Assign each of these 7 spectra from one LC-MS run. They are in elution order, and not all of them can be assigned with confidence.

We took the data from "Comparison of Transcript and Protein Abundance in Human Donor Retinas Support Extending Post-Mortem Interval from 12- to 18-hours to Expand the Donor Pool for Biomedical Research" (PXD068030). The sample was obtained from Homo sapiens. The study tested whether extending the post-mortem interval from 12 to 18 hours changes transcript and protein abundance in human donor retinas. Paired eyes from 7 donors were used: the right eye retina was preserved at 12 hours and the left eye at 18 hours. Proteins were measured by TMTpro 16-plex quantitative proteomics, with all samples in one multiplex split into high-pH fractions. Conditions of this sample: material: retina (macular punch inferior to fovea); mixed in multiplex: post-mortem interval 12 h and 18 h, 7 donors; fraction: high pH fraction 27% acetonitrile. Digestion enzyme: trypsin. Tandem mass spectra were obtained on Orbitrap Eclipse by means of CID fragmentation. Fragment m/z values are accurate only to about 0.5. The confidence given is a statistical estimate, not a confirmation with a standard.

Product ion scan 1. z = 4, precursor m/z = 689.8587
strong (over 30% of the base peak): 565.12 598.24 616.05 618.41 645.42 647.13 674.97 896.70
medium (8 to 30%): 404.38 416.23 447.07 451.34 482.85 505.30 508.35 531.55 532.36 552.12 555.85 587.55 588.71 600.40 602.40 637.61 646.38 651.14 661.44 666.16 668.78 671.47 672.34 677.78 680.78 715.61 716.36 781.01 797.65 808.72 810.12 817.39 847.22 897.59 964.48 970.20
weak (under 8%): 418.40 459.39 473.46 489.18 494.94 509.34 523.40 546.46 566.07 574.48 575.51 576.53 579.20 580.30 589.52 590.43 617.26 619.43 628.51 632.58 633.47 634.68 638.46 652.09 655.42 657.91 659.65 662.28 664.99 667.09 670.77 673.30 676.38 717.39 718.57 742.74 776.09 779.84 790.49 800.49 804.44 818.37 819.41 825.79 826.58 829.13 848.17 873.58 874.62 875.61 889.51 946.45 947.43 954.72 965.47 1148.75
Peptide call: [TMTpro]-ALGISPFHEHAEVVFTANDSGPR with an M+1 precursor [secure]
Monoisotopic mass: 2754.4050 Da
Matched intensity: 39%
Protein's organism: Homo sapiens
Explained peaks: 598.24 b14^3, 565.12 b13^3, 647.13 b15^3, 896.70 b14^2, 645.42 y6, 847.22 b13^2, 964.48 y9, 817.39 y8, 716.36 y7, 532.36 y10^2 or b12^3, 810.12 b20^3, 482.85 y9^2, 797.65 b12^2, 970.20 b15^2, 416.23 y4, 717.39 y7 13C, 965.47 y9 13C, 546.46 b3, 818.37 y8 13C, 946.45 y9-H2O

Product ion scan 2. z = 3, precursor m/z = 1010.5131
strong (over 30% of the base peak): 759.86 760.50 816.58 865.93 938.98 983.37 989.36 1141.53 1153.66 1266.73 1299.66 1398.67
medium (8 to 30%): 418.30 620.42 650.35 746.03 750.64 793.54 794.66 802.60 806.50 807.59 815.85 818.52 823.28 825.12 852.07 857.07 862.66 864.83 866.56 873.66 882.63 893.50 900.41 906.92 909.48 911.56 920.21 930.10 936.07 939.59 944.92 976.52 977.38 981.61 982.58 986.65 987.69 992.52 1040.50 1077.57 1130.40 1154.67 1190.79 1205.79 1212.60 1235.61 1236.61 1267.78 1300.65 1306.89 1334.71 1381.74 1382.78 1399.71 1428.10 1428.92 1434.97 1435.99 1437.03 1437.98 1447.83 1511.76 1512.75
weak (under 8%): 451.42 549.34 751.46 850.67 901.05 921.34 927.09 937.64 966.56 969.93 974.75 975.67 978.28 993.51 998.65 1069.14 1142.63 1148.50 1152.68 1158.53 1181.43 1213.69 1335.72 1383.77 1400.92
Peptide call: [TMTpro]-LTTPTYGDLN[Deamidated]HLVSATM[Oxidation]SGVTTC[Carbamidomethyl]LR [secure]
Monoisotopic mass: 3028.5170 Da
Matched intensity: 58%
Explained peaks: 759.86 b11^2, 1299.66 y12, 865.93 b13^2, 816.58 b12^2, 1153.66 b8, 1398.67 y13, 1266.73 b9, 938.98 y17^2, 1141.53 y10, 1511.76 y14, 857.07 b13-H2O^2, 1300.65 y12 13C, 1190.79 b20^2, 825.12 y15^2, 807.59 b12-H2O^2, 650.35 y5, 1212.60 y11, 936.07 b15-H2O^2, 882.63 y16^2, 893.50 y8, 1381.74 b10, 1399.71 y13 13C, 1512.75 y14 13C, 620.42 b3, 909.48 b14^2, 806.50 y7, 818.52 b5, 1154.67 b8 13C, 1205.79 y22^2, 1267.78 b9 13C, 1040.50 y9, 981.61 b6, 418.30 b1, 944.92 b15^2, 986.65 b16-H2O^2, 1306.89 y24^2, 1382.78 b10 13C, 549.34 y4, 1069.14 b17^2, 1142.63 y10 13C, 1213.69 y11 13C

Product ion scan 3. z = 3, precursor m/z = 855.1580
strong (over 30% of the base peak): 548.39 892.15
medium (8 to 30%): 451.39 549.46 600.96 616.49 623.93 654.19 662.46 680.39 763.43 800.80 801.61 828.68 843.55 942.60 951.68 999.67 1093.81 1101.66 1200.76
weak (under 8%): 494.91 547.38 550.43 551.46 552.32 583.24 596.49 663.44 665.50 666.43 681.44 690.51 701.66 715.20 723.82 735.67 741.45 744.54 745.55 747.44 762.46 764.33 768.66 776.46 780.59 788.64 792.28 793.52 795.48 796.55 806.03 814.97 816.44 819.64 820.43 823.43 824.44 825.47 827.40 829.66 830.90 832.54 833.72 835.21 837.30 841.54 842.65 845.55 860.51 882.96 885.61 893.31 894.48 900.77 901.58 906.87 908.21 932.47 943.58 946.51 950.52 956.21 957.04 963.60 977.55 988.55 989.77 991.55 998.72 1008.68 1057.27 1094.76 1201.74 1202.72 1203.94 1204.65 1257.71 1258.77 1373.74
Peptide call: [TMTpro]-TANVGIQIVGDDLTVTNPK[TMTpro] [secure]
Monoisotopic mass: 2562.4514 Da
Matched intensity: 49%
Protein's organism: Homo sapiens
Explained peaks: 892.15 b15-H2O^2, 548.39 y2, 763.43 y4, 654.19 y9^2, 800.80 b13^2, 662.46 y3, 600.96 b9^2, 942.60 b16-H2O^2, 1200.76 b9, 951.68 b16^2, 999.67 b17-H2O^2, 549.46 y2 13C, 451.39 y1, 1101.66 b8, 843.55 b6-NH3 or y13-H2O^2, 1201.74 b9 13C, 988.55 b7, 963.60 y6, 690.51 b4, 764.33 y4 13C, 860.51 b6, 663.44 y3 13C, 1257.71 b10, 747.44 b5, 1258.77 b10 13C, 845.55 y5-NH3

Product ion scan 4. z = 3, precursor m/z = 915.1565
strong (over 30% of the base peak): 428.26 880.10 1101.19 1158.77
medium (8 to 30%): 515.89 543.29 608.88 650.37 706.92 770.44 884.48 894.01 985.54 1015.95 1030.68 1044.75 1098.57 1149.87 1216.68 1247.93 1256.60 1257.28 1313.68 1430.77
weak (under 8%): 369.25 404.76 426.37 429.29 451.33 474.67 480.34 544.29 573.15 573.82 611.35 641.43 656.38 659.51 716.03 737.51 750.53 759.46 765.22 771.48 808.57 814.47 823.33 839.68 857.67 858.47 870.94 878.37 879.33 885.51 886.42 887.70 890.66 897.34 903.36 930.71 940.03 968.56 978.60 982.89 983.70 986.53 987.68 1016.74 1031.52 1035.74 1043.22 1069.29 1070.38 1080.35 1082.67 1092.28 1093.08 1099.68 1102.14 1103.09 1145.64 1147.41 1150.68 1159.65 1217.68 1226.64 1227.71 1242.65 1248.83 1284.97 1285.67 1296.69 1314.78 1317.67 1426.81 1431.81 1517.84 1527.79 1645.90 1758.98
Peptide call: [TMTpro]-K[TMTpro]AC[Trioxidation]ADATLSQITNNIDPVGR [probable]
Monoisotopic mass: 2742.4467 Da
Matched intensity: 71%
Protein's organism: Homo sapiens
Explained peaks: 1101.19 b15^2, 1158.77 b16^2, 880.10 b11^2, 428.26 y4, 650.37 b7-H2O^2, 706.92 b8-H2O^2, 543.29 y5, 985.54 y9, 1256.60 b18^2, 1149.87 b16-H2O^2, 1313.68 y12, 1030.68 b4, 884.48 y8, 1044.75 b14^2, 515.89 b4^2, 608.88 b6^2, 770.44 y7, 1430.77 b8, 1216.68 b6, 1098.57 y10, 1247.93 b18-H2O^2, 986.53 y9 13C, 808.57 b2, 1226.64 y11, 1314.78 y12 13C, 656.38 y6, 369.25 b1^2, 404.76 b2^2, 1758.98 b11, 737.51 b1, 544.29 y5 13C, 1031.52 b4 13C, 1317.67 b7, 1426.81 y13, 429.29 y4 13C, 1145.64 b5, 480.34 b3^2, 1527.79 y14, 759.46 b9^2, 1296.69 y12-NH3, 930.71 b12^2, 1227.71 y11 13C, 1099.68 y10 13C, 1517.84 b9, 1217.68 b6 13C, 1431.81 b8 13C, 1645.90 b10, 885.51 y8 13C, 771.48 y7 13C

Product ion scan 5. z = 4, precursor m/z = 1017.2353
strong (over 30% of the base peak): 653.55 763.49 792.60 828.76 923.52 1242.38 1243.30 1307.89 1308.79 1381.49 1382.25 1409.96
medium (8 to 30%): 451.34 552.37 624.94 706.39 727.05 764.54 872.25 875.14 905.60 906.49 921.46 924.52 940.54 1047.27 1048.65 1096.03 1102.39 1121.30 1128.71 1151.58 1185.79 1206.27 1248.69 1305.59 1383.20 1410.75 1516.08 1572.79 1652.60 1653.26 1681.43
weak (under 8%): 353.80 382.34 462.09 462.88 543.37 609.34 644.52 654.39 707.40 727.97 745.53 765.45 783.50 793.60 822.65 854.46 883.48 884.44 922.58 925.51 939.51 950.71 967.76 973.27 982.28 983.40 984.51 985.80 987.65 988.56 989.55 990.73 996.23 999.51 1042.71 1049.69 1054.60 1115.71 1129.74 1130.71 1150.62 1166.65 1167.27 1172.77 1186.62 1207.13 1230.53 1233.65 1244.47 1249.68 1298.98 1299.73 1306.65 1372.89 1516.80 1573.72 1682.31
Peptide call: [TMTpro]-LFPN[Deamidated]SLDQTDMHGDSEYNIMFGPDIC[Carbamidomethyl]GPGTK[TMTpro] [uncertain] or [TMTpro]-LFPNSLDQ[Deamidated]TDMHGDSEYNIMFGPDIC[Carbamidomethyl]GPGTK[TMTpro] [outside chance] or [TMTpro]-LFPNSLDQTDMHGDSEYN[Deamidated]IMFGPDIC[Carbamidomethyl]GPGTK[TMTpro] [outside chance]
Explained peaks for the leading candidate: 1381.49 b21^2, 1242.38 b19^2, 1307.89 b20^2, 653.55 y10^2, 1409.96 b22^2, 923.52 y6, 763.49 y5, 792.60 y12^2, 727.05 y11^2, 706.39 y4, 1185.79 b18^2, 624.94 y9^2, 1652.60 b26^2, 924.52 y6 13C, 451.34 y1, 1128.71 b17^2, 1047.27 b16^2, 1305.59 y10, 552.37 y2, 1516.08 b24^2, 764.54 y5 13C, 905.60 y6-H2O, 1096.03 y17^2, 1151.58 y8, 1248.69 y9, 707.40 y4 13C, 745.53 y5-H2O, 353.80 y4^2, 382.34 y5^2, 609.34 y3, 1306.65 y10 13C, 987.65 y15^2, 1249.68 y9 13C

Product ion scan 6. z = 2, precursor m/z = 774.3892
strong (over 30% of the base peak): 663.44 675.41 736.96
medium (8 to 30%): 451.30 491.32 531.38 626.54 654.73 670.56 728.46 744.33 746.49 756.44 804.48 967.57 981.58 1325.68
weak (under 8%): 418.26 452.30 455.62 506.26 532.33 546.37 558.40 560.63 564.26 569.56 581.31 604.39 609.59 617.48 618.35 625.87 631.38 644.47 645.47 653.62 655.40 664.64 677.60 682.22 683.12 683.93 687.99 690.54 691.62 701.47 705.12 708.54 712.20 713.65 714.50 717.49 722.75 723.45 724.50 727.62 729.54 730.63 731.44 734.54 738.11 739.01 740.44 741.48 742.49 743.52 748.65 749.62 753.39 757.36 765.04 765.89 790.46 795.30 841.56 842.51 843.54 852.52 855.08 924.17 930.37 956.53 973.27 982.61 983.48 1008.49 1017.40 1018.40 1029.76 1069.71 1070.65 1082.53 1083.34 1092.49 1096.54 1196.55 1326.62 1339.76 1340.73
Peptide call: [TMTpro]-LISWYDNEFG [probable]
Monoisotopic mass: 1546.7628 Da
Matched intensity: 16%
Protein's organism: Homo sapiens
Explained peaks: 1325.68 b8, 531.38 b2, 967.57 b5, 804.48 b4, 744.33 y6, 1017.40 y8, 418.26 b1, 618.35 b3, 1326.62 b8 13C, 581.31 y5, 532.33 b2 13C, 1082.53 b6, 1196.55 b7, 930.37 y7, 1018.40 y8 13C, 1083.34 b6 13C

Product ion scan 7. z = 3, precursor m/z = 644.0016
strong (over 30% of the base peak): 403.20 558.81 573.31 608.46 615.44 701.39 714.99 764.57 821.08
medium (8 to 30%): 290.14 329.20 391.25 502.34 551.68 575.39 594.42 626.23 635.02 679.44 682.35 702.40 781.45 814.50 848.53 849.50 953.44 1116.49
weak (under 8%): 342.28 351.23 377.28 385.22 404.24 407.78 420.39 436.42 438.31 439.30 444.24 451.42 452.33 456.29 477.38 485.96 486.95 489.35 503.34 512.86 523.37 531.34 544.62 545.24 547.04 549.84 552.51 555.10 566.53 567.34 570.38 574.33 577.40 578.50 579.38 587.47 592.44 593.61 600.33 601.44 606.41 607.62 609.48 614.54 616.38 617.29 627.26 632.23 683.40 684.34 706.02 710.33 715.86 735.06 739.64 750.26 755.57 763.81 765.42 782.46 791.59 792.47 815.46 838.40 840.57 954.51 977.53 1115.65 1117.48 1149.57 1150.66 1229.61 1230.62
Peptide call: [TMTpro]-DFN[Deamidated]VGDYIQAVLDR [secure]
Monoisotopic mass: 1928.9804 Da
Matched intensity: 67%
Protein's organism: Homo sapiens
Explained peaks: 714.99 b10^2, 764.57 b11^2, 615.44 b8^2, 701.39 y6, 821.08 b12^2, 558.81 b7^2, 403.20 y3, 573.31 y5, 502.34 y4, 1116.49 b7, 953.44 b6, 781.45 b4, 814.50 y7, 575.39 y10^2, 290.14 y2, 679.44 b9^2, 702.40 y6 13C, 391.25 b4^2, 682.35 b3 or y12^2, 489.35 y8^2, 1229.61 b8, 1117.48 b7 13C, 407.78 y7^2, 977.53 y8, 954.51 b6 13C, 574.33 y5 13C, 1149.57 y10, 503.34 y4 13C, 567.34 b2, 815.46 y7 13C, 404.24 y3 13C, 782.46 b4 13C, 838.40 b5, 385.22 y3-H2O, 1150.66 y10 13C